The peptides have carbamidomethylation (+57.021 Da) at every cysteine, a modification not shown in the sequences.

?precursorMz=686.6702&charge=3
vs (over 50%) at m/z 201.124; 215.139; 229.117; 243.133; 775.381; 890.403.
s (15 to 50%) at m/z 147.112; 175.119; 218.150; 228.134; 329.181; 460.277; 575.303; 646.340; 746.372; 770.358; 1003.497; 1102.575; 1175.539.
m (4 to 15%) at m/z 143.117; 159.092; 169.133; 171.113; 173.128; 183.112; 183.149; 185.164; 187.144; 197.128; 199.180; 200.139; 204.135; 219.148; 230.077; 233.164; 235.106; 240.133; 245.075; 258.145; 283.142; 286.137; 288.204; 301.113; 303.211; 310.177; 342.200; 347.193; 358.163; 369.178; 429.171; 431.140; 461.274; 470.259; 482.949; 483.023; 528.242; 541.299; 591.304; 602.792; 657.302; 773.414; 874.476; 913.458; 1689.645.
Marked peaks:
147.112  y1 +K
218.150  y2 +A
347.193  y3 +E
460.277  y4 +I
575.303  y5 +D
646.340  y6 +A
775.381  y7 +E
890.403  y8 +D
1003.497  y9 +L
1175.539  y11 +GD
243.133  b2 +IE
342.200  b3 +V
470.259  b4 +Q
541.299  b5 +A
770.358  b7 +ND
200.139  y2-H2O
201.124  y2-NH3
329.181  y3-H2O
215.139  a2
143.117  int LG-CO
171.113  int LG
228.134  int VQ
229.117  int EV
230.077  int ND
245.075  int DE
286.137  int DLG
301.113  int AND
358.163  int LDE
429.171  int QAND
431.140  int DEAD
Candidate peptides:
1. IEVQANDLGDLDEADIEAK	99%
Modifications: none
Molecular formula: C86H140N22O36
Monoisotopic mass: 2056.9801 Da
Precursor mass error: +4.2 ppm
Intensity explained: 71%
Backbone bonds with an ion: 15 of 18
Protein match: DSTN (MEDL_23198, A0A8S3RR89)
Location: 206-224
Protein's organism: Mytilus edulis
Precursor neutral mass: 2056.989 Da
Residues the ladder does not order: I1-E2, N6-D7, G9-D10

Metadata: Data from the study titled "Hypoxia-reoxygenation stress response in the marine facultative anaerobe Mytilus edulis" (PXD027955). Material from Mytilus edulis was analysed. Digestive gland mitochondria; Pro-Q Diamond phosphoprotein enrichment; short SDS-PAGE, in-gel reduction, alkylation, trypsin digestion, StageTip cleanup; nano-LC reversed phase ESI-MS/MS on Q Exactive Plus, label-free. Experimental condition: material: digestive gland mitochondria; extract: phosphoprotein enrichment; treatment: normoxic control. The enzyme used for digestion was trypsin.